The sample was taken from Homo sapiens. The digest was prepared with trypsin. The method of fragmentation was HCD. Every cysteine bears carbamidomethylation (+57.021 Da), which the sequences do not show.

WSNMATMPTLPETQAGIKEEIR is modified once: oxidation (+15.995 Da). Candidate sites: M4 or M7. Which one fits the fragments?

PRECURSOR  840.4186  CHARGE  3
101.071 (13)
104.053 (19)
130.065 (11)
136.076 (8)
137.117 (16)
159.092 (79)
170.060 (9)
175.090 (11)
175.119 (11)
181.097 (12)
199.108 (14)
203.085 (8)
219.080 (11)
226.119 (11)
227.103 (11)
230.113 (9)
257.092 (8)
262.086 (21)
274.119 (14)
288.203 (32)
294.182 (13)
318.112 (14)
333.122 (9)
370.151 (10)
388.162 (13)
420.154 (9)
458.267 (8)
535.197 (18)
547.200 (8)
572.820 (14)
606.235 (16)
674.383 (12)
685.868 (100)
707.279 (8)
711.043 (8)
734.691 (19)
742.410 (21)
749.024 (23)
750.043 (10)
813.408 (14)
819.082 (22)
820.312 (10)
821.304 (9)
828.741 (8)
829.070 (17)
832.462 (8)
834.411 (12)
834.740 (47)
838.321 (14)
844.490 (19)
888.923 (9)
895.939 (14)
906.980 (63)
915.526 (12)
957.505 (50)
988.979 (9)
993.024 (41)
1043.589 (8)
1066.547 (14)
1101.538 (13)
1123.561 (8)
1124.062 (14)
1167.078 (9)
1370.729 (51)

The answer is M4, corresponding to WSNM[Oxidation]ATMPTLPETQAGIKEEIR. M4 fits y16(2+) at 906.980, y17(2+) at 957.505 and y18(2+) at 993.024; the alternative, M7, fails to.

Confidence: almost certain
Peak assignments:
ion	m/z
Imm-Q	101.071
Imm-M	104.053
Imm-W	159.092
y1	175.119
int(PT-H2O)	181.097
int(PT)	199.108
int(M[Oxidation]A)	219.080
int(PE)	227.103
int(TQ)	230.113
int(NM[Oxidation])	262.086
b2	274.119
y2	288.203
int(NM[Oxidation]A)	333.122
b3-H2O	370.151
b3	388.162
int(SNM[Oxidation]A)	420.154
y8(2+)	458.267
b4	535.197
y10(2+)	572.820
b5	606.235
y5	674.383
y12(2+)	685.868
b6	707.279
y13(2+)	742.410
p-CH4SO(3+)	819.082
b7-H2O	820.312
b7-NH3	821.304
y15-H2O(2+)	832.462
p-H2O(3+)	834.411
p-NH3(3+)	834.740
b7	838.321
y7	844.490
y16(2+)	906.980
y8	915.526
y17(2+)	957.505
y18(2+)	993.024
y9	1043.589
y19(2+)	1066.547
y20(2+)	1123.561
y20(2+) 13C	1124.062
y21(2+)	1167.078
y12	1370.729